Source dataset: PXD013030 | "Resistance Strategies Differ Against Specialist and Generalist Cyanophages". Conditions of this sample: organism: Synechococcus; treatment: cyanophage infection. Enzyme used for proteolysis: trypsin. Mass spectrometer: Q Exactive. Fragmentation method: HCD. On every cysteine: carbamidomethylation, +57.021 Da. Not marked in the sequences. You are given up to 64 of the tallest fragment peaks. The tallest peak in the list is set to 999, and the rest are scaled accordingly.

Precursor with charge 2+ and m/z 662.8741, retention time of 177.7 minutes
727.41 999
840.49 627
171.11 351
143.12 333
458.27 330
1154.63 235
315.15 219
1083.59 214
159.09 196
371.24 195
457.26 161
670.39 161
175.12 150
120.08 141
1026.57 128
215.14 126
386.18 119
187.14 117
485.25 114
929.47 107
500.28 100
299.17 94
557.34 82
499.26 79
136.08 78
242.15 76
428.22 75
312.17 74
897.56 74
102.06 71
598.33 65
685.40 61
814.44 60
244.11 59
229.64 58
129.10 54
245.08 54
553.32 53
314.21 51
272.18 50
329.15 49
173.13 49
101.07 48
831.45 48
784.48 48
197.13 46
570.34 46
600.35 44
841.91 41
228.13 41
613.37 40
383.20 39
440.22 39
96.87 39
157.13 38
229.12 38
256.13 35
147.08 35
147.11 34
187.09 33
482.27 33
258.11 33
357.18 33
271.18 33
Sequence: AVAGWLGGLEPVR, 0.99
Modifications: none
Formula: C61H97N17O16
Explained intensity: 64%
Neutral mass: 1323.734 Da
Cleavage: one end was not made by the enzyme
What each peak is: imm(E) 102.06, a2 143.12, imm(W) 159.09, b2 171.11, y1 175.12, internal PV 197.13, internal VAG 228.13, b3 242.15, a4 271.18, b4 299.17, internal AGW 315.15, y3 371.24, a5 457.26, y4-H2O 482.27, b5 485.25, y4 500.28, a6 570.34, b6 598.33, y5 613.37, y6 670.39, y7 727.41, y8 840.49, y9 1026.57, y10 1083.59, y11 1154.63